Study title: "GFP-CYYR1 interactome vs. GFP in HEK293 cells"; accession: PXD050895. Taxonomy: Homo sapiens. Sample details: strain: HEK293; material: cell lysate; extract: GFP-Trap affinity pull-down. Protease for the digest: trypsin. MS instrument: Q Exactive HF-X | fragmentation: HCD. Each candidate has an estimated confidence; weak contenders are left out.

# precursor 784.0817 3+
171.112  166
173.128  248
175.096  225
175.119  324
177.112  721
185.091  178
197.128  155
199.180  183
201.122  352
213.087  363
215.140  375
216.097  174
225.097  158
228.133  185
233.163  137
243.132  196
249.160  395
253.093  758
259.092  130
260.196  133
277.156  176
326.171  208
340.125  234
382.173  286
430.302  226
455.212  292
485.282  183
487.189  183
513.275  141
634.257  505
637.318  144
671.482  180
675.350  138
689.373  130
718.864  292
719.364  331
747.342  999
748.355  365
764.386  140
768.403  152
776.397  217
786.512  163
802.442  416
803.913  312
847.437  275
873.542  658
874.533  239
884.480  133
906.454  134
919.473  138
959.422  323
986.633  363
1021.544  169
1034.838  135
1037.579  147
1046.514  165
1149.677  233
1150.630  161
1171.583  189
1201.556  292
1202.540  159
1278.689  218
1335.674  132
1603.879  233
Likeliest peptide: DHSFFIPDIEYLSDIKGLIK [99%]
PTMs: none; Monoisotopic mass: 2349.2256 Da; Matched intensity: 42%; Bonds covered: 13 of 19; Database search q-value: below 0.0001; Organism: Homo sapiens; Neutral mass: 2349.223 Da
Annotation:
- 225.097: a2
- 253.093: b2
- 260.196: y2
- 326.171: internal-IPD
- 340.125: b3
- 382.173: internal-SFF
- 430.302: y4
- 455.212: internal-PDIE
- 487.189: b4
- 634.257: b5
- 671.482: y6
- 747.342: b6
- 786.512: y7
- 802.442: y14++
- 873.542: y8
- 959.422: b8
- 986.633: y9
- 1149.677: y10
- 1201.556: b10
- 1603.879: y14